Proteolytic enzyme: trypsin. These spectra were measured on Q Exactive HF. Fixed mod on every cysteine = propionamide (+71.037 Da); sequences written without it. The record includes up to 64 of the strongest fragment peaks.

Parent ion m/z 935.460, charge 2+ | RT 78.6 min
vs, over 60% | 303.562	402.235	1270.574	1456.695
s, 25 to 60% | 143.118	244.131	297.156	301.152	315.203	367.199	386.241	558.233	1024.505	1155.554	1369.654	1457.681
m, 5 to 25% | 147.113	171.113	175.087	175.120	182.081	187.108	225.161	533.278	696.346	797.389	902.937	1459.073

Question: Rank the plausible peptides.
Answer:
#1 GISGVSVDMNITYMSPAK | secure

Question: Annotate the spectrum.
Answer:
- y_1, 147.113
- y_3, 315.203
- y_4, 402.235
- y_5, 533.278
- y_6, 696.346
- y_7, 797.389
- y_9, 1024.505
- y_10, 1155.554
- y_11, 1270.574
- y_12, 1369.654
- y_13, 1456.695
- b_2, 171.113
- b_4-H2O, 297.156
- a_2, 143.118
- internal VS, 187.108
- internal SGV, 244.131

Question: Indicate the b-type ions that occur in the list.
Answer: b2.